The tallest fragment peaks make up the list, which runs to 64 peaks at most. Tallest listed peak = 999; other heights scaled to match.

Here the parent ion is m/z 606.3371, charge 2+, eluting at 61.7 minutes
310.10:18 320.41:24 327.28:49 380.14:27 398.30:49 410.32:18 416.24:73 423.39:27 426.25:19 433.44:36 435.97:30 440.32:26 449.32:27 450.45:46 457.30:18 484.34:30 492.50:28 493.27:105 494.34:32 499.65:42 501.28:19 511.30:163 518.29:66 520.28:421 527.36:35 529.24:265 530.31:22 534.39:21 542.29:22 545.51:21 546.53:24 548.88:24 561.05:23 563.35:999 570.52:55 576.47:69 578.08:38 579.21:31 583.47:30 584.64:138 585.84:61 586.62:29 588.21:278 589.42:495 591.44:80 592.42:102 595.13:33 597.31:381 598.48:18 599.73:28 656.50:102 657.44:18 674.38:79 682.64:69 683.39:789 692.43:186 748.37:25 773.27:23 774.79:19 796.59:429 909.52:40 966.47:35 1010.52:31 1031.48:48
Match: ASSGLLYPLER[Label:13C(6)]
Chance of being right: 99%
Modifications: a heavy SILAC label on R11
Chemical formula: C48[13C]6H88N14O17
Monoisotopic mass: 1210.6653 Da
Precursor mass error: -4.7 ppm
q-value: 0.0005
Protein match: FACT complex subunit SSRP1 (Ssrp1, Q08943)
Order not shown by the fragments: A1-S3
Annotation:
- y_2, 310.10
- b_5-H2O, 398.30
- b_5, 416.24
- y_3, 423.39
- b_6-H2O, 511.30
- y_4, 520.28
- b_6, 529.24
- b_6 iso1, 530.31
- prec-H2O++, 597.31
- b_7-H2O, 674.38
- y_5, 683.39
- b_7, 692.43
- y_6, 796.59
- y_7, 909.52
- y_8, 966.47
- b_10, 1031.48

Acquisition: Sampled organism(s): Mus musculus. Experimental condition: strain: TtT/GF; material: cultured cells; silac mix: vehicle (light) and TGFβ (heavy); fraction: fraction 13. Proteins were subjected to digestion with trypsin. Run on LTQ Orbitrap. Fragment tolerance: 0.5 m/z.